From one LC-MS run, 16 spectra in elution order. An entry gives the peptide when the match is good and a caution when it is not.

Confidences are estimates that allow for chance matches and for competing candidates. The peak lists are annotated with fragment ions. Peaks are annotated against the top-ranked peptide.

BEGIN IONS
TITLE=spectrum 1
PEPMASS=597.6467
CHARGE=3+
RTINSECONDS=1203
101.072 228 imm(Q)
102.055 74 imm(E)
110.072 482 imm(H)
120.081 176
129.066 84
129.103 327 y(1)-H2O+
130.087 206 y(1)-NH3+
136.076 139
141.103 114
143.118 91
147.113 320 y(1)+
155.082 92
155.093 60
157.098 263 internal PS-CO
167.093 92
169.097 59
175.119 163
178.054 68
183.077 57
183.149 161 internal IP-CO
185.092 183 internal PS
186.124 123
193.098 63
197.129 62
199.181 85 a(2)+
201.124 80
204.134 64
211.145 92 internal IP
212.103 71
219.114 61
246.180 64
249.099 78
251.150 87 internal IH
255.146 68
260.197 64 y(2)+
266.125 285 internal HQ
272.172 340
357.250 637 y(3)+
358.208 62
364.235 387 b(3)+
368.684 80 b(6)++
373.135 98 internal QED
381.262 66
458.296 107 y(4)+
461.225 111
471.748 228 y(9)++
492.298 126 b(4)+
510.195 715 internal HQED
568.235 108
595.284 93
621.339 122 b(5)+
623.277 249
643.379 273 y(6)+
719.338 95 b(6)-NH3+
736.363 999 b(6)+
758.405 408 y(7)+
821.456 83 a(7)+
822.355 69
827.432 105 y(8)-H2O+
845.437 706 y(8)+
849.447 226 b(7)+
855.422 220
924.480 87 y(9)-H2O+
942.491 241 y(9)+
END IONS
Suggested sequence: IIHQEDIPSN(+0.98)GQTPLK (0.99)
PTMs: deamidation on N10
Chemical formula: C78H127N21O27
Mass error: -1.5 ppm
Bond coverage: 12 of 15
Precursor neutral mass: 1789.918 Da

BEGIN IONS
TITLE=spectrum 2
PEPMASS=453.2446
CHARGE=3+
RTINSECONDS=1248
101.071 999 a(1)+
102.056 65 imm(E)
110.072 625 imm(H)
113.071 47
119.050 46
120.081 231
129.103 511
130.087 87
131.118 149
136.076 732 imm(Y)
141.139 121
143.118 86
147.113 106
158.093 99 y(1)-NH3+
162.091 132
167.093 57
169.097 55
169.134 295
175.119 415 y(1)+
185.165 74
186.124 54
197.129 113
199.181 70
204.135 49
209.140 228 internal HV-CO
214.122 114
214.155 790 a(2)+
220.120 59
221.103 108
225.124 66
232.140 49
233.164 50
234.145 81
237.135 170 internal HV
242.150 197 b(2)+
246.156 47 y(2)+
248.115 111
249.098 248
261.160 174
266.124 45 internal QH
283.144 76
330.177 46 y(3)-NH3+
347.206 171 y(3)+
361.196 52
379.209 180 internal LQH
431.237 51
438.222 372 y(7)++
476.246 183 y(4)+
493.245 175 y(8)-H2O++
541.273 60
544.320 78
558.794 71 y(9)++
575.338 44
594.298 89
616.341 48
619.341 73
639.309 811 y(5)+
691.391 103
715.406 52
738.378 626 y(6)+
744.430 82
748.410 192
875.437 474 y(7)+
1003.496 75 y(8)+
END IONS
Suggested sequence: (+57.02)-ALLQHVYETAR (0.65); or something unlisted (0.35)
Precursor neutral mass: 1356.712 Da

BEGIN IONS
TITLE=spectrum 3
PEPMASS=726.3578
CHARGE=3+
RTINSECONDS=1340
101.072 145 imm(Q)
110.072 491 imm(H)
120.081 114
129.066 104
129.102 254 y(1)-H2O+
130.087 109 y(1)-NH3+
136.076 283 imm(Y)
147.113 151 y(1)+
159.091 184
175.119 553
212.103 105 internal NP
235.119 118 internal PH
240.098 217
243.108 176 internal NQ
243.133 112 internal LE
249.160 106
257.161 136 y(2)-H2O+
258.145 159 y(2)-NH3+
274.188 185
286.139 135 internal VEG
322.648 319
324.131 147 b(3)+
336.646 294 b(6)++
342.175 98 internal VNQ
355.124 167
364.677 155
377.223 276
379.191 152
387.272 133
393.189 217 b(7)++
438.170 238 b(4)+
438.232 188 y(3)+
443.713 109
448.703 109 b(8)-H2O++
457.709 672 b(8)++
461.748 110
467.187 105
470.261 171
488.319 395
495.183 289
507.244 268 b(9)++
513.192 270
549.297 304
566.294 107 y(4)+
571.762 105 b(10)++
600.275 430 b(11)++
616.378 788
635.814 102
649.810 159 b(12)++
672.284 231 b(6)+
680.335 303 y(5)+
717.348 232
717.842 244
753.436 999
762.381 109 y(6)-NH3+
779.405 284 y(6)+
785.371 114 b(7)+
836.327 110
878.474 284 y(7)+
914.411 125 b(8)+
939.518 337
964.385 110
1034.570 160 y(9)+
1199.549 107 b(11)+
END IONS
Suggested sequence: ADHNPHLEVEGVVVNQYQK isolated at M+1 (0.90)
PTMs: none
Chemical formula: C95H146N28O31
Bond coverage: 14 of 18
Precursor neutral mass: 2176.052 Da (M+1 peak)

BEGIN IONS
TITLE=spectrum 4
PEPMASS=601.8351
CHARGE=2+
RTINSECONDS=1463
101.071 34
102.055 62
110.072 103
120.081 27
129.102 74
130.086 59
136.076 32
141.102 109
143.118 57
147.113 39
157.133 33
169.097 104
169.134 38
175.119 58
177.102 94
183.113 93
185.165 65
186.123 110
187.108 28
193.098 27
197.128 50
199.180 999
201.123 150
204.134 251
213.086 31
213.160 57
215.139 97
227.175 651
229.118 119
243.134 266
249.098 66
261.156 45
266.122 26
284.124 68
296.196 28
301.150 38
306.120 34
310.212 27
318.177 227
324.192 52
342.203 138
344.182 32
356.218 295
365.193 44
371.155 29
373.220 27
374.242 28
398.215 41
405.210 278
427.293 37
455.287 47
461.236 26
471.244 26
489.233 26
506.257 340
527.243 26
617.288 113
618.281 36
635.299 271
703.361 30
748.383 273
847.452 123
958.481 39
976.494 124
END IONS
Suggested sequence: no reliable match
Precursor neutral mass: 1201.656 Da

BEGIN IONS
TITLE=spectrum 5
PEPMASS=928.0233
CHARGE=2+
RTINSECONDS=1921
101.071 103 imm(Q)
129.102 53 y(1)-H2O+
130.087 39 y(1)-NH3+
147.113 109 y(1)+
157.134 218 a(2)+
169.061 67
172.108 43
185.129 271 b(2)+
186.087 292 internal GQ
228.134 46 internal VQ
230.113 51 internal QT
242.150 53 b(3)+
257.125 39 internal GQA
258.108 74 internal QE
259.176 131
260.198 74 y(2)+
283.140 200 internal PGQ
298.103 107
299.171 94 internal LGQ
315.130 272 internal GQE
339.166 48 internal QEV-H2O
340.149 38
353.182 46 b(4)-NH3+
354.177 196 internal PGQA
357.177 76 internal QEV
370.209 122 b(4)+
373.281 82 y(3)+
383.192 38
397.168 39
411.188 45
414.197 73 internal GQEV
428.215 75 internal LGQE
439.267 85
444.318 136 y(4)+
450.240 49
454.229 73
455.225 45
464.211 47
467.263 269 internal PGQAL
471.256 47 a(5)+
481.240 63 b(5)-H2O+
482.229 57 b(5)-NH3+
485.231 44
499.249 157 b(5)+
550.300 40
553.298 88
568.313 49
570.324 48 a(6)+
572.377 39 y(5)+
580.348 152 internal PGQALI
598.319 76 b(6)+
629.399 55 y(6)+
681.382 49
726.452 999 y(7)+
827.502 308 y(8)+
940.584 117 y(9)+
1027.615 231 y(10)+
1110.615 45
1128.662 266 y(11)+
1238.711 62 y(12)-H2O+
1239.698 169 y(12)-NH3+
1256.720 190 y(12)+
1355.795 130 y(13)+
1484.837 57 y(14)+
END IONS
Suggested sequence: ALGQEVQTSLTPGQALIK isolated at M+1 (0.99)
PTMs: none
Chemical formula: C81H140N22O27
Bond coverage: 16 of 17
Precursor neutral mass: 1854.032 Da (M+1 peak)

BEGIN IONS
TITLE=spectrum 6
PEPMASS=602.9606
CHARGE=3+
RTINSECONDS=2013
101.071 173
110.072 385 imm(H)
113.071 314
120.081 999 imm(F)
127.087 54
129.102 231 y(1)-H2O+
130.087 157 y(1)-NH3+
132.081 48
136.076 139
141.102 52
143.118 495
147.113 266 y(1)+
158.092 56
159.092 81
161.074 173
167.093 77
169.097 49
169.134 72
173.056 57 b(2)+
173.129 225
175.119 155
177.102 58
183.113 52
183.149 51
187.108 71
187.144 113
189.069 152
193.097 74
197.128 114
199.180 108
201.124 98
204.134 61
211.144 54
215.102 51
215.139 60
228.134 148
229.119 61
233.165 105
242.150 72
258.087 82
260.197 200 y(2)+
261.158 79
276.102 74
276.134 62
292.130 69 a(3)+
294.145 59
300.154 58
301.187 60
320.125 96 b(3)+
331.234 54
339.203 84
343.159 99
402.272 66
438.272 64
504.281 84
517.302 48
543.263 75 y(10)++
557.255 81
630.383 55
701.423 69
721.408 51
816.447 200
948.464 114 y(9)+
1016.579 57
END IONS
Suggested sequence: N(+0.98)GFIFAAHSTNDDGVLK (0.70); or something unlisted (0.30)
Precursor neutral mass: 1805.860 Da

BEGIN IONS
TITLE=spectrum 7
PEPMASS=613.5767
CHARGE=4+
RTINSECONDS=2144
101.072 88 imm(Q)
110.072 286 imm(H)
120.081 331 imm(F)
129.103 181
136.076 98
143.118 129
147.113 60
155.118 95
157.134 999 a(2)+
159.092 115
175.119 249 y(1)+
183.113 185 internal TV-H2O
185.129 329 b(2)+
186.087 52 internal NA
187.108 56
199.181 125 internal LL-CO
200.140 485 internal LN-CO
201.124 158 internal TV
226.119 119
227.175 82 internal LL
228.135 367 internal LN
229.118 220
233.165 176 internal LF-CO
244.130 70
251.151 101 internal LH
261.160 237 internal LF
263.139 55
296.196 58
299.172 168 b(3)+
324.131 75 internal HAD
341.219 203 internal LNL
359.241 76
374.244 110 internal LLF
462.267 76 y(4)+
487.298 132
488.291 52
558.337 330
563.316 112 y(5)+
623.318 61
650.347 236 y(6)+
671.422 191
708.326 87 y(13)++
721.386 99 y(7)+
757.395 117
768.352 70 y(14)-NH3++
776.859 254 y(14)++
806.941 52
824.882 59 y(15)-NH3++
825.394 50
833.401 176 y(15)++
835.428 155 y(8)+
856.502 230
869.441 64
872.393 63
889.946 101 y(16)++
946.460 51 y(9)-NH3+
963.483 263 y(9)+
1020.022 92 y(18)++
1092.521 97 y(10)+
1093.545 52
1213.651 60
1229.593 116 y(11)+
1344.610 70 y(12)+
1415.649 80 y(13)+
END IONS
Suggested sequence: ALNLLFILHADHEQNASTSTVR isolated at M+1 (0.99)
PTMs: none
Chemical formula: C107H172N32O34
Bond coverage: 17 of 21
Precursor neutral mass: 2450.278 Da (M+1 peak)

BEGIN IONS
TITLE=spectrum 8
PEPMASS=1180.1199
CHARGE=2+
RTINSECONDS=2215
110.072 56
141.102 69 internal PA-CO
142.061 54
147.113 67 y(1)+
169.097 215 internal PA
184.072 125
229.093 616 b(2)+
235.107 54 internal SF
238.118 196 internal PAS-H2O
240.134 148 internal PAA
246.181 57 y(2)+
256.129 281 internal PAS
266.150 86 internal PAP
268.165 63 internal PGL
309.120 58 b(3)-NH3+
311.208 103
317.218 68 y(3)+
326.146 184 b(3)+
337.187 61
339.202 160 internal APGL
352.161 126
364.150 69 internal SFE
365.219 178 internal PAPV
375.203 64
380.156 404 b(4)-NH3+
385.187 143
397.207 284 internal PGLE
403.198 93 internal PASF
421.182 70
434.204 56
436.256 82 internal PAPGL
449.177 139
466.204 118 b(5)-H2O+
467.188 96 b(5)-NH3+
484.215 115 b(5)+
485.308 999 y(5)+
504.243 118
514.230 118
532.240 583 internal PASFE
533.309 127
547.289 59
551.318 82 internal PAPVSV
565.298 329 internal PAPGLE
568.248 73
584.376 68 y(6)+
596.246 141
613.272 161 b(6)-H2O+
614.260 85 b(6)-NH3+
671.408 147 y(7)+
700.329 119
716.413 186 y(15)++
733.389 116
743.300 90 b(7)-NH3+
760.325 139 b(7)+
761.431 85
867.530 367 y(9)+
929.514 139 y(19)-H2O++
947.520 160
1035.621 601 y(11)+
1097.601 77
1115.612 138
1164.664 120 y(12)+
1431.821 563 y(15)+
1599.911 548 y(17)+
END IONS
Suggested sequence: (+57.02)-GNPASFEPAPGLEPAPVSVPAAVK (0.60); or something unlisted (0.40)
Precursor neutral mass: 2358.225 Da

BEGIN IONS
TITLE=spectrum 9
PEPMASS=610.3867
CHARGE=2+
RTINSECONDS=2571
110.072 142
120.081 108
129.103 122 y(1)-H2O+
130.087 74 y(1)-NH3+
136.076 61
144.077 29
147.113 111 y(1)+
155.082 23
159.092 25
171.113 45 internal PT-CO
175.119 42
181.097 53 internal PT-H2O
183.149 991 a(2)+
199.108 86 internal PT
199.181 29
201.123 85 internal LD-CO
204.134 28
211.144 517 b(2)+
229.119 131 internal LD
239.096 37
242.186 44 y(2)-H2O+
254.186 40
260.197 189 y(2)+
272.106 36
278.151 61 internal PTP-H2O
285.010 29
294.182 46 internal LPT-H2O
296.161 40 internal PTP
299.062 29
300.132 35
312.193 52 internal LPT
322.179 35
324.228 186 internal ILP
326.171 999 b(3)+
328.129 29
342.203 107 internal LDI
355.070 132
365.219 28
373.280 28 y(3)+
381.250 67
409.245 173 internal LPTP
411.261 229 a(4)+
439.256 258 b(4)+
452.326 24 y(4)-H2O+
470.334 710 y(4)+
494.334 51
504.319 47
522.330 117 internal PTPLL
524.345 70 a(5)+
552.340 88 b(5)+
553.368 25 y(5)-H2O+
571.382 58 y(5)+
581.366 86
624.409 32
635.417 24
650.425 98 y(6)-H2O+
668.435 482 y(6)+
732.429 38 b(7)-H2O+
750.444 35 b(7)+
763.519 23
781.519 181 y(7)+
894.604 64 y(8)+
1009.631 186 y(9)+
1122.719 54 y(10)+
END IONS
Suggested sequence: PLDILPTPLLK (0.99)
PTMs: none
Chemical formula: C59H102N12O15
Mass error: +0.1 ppm
Bond coverage: 10 of 10
Precursor neutral mass: 1218.759 Da

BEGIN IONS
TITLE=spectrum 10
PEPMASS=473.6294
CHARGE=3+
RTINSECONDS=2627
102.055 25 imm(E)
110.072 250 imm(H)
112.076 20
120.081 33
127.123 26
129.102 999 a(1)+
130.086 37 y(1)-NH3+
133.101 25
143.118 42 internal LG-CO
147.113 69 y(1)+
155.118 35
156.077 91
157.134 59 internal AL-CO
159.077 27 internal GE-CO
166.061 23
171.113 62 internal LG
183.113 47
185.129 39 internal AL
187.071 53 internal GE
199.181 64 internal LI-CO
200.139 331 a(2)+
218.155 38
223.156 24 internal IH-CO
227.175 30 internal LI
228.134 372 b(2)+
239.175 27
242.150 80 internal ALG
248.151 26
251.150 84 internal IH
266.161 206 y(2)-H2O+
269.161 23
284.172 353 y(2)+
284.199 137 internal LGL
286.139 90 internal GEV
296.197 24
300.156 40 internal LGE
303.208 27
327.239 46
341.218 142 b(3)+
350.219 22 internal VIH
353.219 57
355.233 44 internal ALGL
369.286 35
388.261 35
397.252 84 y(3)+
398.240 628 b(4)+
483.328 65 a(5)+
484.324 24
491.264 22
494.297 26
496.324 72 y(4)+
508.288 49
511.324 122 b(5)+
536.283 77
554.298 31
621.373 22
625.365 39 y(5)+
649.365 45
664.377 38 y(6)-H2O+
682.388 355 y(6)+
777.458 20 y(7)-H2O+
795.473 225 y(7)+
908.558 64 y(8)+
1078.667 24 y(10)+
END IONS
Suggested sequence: (+57.02)-VALGLILGEVIHK (0.70); or something unlisted (0.30)
Precursor neutral mass: 1417.866 Da

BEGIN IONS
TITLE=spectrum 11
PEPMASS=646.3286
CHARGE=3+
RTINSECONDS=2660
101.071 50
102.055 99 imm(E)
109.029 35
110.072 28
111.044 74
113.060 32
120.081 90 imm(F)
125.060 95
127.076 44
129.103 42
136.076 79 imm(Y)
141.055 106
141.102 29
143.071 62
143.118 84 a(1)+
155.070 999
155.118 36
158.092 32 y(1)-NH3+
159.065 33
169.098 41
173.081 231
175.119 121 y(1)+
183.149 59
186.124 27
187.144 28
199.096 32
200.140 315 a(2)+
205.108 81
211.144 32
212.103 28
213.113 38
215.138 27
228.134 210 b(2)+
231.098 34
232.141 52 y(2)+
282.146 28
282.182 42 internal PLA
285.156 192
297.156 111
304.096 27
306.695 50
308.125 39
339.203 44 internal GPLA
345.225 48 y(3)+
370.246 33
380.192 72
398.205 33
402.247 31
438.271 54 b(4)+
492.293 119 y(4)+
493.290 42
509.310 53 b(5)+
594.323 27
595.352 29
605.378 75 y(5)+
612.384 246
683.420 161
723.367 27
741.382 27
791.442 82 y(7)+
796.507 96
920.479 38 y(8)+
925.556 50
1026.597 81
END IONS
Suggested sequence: (+57.02)-LGPLAYSEEEGEIFLGR (0.75); or something unlisted (0.25)
Precursor neutral mass: 1935.964 Da

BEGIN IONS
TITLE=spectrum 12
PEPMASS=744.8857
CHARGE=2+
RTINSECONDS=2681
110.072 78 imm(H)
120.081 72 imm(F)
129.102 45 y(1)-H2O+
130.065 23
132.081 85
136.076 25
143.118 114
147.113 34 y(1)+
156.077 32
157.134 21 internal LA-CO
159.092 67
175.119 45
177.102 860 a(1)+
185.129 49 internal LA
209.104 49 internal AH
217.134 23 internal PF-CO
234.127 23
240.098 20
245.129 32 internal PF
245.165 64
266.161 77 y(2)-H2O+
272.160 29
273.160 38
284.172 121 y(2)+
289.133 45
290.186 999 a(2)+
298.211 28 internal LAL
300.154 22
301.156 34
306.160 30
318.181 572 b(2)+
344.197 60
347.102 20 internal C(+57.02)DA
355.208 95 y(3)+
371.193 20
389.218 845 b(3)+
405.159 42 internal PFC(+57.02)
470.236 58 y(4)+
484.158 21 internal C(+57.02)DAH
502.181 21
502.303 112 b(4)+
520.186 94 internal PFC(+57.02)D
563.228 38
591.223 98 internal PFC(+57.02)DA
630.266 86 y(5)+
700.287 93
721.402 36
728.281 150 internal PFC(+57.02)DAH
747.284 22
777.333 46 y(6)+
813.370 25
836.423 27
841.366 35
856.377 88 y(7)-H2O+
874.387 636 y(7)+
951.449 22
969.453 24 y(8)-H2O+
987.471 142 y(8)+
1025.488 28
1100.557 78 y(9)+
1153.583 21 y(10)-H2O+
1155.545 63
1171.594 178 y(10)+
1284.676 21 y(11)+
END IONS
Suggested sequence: (+57.02)-FLALLPFC(+57.02)DAHK (0.85); or something unlisted (0.15)
PTMs: carbamidomethylation on the N-terminus and carbamidomethylation on C8
Chemical formula: C70H105N17O17S
Mass error: -1.8 ppm
Bond coverage: 11 of 11
Precursor neutral mass: 1487.757 Da

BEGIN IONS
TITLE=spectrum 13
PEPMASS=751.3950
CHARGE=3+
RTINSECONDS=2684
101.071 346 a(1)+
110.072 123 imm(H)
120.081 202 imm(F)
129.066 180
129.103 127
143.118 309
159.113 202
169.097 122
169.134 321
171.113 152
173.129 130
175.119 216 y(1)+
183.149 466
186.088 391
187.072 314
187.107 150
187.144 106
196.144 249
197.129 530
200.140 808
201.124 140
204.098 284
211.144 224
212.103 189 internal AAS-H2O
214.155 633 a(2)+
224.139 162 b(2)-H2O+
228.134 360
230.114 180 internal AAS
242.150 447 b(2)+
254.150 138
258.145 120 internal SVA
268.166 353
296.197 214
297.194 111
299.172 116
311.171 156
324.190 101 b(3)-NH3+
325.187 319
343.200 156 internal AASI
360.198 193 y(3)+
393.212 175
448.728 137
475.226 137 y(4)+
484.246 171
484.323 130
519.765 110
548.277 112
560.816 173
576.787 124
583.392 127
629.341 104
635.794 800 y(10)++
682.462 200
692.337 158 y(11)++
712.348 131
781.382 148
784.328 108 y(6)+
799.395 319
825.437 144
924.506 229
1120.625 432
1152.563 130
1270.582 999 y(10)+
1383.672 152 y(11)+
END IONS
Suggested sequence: QIVSVAASIIPFLEH(+57.02)DDANR (0.30); or QIVSVAASIIPFLEHD(+57.02)DANR (0.05); or something unlisted (0.65)
The doubt is over which residue is modified.
Precursor neutral mass: 2251.163 Da

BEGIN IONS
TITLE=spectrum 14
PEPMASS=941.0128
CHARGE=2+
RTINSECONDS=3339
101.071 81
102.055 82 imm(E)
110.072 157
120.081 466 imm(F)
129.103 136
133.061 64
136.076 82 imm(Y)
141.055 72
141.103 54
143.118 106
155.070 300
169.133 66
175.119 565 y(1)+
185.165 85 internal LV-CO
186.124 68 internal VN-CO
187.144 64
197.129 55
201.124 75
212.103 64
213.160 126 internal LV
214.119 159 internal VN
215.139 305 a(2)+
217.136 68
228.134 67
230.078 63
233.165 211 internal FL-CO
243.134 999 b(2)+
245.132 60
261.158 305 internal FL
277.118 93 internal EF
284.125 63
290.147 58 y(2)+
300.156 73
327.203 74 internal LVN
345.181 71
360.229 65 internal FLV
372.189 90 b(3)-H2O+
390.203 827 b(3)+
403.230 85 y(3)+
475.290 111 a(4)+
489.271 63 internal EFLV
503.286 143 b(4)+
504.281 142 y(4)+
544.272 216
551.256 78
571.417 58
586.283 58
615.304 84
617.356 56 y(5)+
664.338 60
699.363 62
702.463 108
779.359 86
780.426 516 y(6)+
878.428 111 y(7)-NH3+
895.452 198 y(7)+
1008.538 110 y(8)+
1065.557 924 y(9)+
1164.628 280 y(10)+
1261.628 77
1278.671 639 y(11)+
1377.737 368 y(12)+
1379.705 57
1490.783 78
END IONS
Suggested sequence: LEFLVNVGLDYLTLDR isolated at M+1 (0.99)
PTMs: none
Chemical formula: C87H138N20O26
Bond coverage: 14 of 15
Precursor neutral mass: 1880.011 Da (M+1 peak)

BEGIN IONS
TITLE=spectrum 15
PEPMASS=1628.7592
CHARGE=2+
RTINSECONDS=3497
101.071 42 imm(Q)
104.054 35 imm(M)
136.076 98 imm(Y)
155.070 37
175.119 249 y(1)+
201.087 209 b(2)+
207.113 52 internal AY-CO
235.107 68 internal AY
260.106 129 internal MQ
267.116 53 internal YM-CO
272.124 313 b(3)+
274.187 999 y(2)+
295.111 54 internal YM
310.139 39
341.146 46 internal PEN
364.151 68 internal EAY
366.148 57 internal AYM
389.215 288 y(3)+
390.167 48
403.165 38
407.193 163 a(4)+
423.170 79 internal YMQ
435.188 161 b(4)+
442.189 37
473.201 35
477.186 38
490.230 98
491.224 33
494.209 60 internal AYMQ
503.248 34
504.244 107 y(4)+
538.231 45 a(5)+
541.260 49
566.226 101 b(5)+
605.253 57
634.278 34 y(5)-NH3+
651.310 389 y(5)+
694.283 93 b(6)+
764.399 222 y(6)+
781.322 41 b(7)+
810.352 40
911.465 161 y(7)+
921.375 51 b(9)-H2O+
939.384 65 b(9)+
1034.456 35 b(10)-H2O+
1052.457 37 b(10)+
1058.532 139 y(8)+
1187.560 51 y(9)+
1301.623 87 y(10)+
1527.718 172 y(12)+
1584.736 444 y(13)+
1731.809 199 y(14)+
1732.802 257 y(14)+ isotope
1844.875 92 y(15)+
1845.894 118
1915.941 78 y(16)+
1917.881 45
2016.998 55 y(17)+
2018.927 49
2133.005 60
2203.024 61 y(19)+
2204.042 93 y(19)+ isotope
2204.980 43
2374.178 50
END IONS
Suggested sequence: AEAYMQSTGIADTALFGPENEFFIFDDVR isolated at M+2 (0.99)
PTMs: none
Chemical formula: C147H212N34O48S
Bond coverage: 24 of 28
Precursor neutral mass: 3255.504 Da (M+2 peak)

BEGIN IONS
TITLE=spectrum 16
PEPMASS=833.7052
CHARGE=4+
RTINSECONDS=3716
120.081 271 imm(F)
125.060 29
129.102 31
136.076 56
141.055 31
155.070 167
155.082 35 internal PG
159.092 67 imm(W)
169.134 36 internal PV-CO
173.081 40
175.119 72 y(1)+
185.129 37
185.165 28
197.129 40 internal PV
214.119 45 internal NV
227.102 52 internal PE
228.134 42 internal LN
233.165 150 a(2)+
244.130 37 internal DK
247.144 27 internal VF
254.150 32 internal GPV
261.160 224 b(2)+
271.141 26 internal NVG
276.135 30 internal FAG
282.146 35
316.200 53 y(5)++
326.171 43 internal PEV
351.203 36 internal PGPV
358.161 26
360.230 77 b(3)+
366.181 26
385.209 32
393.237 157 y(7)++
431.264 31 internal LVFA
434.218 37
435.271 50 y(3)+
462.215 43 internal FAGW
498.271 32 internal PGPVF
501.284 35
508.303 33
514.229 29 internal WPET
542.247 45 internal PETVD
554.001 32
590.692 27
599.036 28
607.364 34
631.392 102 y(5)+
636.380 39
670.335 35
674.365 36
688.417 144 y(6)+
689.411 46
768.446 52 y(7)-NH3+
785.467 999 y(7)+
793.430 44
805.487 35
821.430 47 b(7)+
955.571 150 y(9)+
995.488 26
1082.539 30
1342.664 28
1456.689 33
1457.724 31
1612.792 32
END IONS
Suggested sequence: FLVFAGWPETVDKPEVSFLNVGIPGPVFIR isolated at M+1 (0.90)
PTMs: none
Chemical formula: C162H240N36O40
Bond coverage: 9 of 29
Precursor neutral mass: 3330.792 Da (M+1 peak)

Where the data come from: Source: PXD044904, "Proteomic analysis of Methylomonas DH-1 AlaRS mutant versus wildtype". Sample origin: Methylomonas sp. Sample conditions: strain: DH-1; material: cells; medium: nitrate mineral salts medium with 20% methane. Cleavage enzyme: trypsin. Instrument: Q Exactive Plus; fragmentation: HCD.